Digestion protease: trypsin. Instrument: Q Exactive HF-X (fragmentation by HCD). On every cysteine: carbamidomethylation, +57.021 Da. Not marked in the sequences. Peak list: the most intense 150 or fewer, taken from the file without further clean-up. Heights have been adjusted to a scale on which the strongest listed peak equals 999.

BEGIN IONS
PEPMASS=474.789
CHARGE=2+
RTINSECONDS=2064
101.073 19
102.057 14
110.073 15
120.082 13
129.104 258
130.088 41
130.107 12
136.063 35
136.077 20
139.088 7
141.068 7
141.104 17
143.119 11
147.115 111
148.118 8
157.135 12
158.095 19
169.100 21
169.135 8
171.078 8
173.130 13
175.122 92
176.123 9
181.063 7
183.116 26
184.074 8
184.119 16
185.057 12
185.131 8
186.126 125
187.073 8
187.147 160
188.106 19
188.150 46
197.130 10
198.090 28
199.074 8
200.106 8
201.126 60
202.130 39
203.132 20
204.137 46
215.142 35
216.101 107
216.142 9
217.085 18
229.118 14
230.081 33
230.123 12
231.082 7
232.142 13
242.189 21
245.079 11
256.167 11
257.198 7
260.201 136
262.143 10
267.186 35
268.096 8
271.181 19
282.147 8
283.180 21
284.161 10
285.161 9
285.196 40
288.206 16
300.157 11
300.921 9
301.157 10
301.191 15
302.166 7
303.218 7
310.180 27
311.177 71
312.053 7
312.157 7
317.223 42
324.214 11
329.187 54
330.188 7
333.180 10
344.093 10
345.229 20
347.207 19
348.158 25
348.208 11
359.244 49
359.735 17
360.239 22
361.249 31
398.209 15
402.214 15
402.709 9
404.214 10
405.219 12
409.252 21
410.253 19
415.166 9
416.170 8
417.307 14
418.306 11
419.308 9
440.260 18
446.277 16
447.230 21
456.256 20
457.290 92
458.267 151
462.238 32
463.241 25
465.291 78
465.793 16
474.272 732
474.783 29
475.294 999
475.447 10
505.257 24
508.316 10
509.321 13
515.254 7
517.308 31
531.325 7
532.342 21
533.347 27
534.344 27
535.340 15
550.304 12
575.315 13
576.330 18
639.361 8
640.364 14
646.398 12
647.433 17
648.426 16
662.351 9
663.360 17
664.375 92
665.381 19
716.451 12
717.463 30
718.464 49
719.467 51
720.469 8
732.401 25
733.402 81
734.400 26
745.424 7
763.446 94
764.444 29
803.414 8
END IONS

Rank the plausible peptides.
GKVFAEIGK, probability 0.99

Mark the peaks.
147.115  y1
204.137  y2
317.223  y3
517.308  y5
664.375  y6
763.446  y7
446.277  y8++
186.126  b2
285.196  b3
129.104  y1-H2O
130.088  y1-NH3
169.100  b2-NH3
267.186  b3-H2O
257.198  a3
474.783  precursor++
282.147  int. EIG-H2O
300.157  int. EIG
348.158  int. FAE
447.230  int. VFAE
102.057  immonium E
120.082  immonium F
130.107  y1-H2O 13C
148.118  y1 13C
665.381  y6 13C
764.444  y7 13C